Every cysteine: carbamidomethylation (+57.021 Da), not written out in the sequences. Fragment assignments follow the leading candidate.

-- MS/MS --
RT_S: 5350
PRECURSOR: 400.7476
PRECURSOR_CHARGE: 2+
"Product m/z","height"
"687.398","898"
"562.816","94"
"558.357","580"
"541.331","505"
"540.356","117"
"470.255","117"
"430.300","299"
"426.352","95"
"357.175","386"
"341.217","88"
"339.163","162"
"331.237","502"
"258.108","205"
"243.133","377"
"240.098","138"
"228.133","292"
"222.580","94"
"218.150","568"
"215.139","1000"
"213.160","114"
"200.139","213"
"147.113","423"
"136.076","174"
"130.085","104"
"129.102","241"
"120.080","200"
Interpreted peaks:
147.11 → y1 +K
218.15 → y2 +A
331.24 → y3 +I
430.30 → y4 +V
558.36 → y5 +Q
687.40 → y6 +E
243.13 → b2 +LE
470.26 → b4 +QV
129.10 → y1-H2O
130.09 → y1-NH3
200.14 → y2-H2O
541.33 → y5-NH3
215.14 → a2
213.16 → int. VI
228.13 → int. QV
240.10 → int. EQ-H2O
258.11 → int. EQ
339.16 → int. EQV-H2O
341.22 → int. QVI
357.18 → int. EQV
Matches:
- LEQVIAK [99%]
Modified residues: none
Formula: C36H65N9O11
Monoisotopic mass: 799.4804 Da
Cleavages seen: 6 of 6
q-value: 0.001
Precursor neutral mass: 799.481 Da

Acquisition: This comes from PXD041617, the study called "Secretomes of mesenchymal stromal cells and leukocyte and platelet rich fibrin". Taxonomy: Homo sapiens. The sample was digested using trypsin. Spectra were acquired by HCD fragmentation; the instrument was LTQ Orbitrap Elite.